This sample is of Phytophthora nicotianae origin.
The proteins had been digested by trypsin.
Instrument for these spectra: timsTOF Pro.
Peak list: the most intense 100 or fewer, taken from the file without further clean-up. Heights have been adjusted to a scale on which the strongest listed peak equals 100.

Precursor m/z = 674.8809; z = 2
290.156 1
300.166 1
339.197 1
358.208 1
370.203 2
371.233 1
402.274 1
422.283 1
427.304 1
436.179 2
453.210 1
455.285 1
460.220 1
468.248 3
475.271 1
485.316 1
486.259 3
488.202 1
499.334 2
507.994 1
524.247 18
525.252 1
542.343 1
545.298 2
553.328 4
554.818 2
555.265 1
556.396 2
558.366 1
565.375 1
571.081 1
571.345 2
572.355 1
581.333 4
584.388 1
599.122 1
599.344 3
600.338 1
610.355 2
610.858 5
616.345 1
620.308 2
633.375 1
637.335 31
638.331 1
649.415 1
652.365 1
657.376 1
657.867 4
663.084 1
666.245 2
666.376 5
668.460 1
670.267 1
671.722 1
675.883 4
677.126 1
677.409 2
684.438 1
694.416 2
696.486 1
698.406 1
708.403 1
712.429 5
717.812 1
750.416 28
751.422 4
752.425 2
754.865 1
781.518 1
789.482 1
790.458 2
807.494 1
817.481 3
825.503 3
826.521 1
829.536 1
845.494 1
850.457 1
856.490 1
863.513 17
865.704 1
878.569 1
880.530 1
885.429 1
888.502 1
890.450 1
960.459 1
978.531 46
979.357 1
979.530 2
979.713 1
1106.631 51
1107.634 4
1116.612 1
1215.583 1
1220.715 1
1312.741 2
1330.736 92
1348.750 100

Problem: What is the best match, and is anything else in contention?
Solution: {"EIKDILLAYDR": "99%"}

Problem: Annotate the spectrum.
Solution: p at 1348.750, y9 at 1106.631, y8 at 978.531, y5 at 637.335, y6 at 750.416, y4 at 524.247, y7 at 863.513, b6 at 712.429, p-17^2+ at 666.376, y9 isotope at 1107.634, y6 isotope at 751.422, b5-18 at 581.333, b4 at 486.259, b5 at 599.344, b4-18 at 468.248, b7 at 825.503, y10^2+ at 610.355, y6 2nd isotope at 752.425, b6-18 at 694.416, y9-17^2+ at 545.298, y3-17 at 436.179, a5 at 571.345, y8 isotope at 979.530, y5-17 at 620.308, y7-18 at 845.494, b7-18 at 807.494, b3 at 371.233, y3 at 453.210, a6 at 684.438, y4 isotope at 525.252

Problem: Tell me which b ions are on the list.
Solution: b3, b4, b5, b6 and b7.

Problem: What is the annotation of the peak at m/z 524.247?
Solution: The peak at m/z 524.247 is the ion y4, which here means the last 4 residues (AYDR), charge 1+.

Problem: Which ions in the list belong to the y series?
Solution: y3, y4, y5, y6, y7, y8, y9 and y10.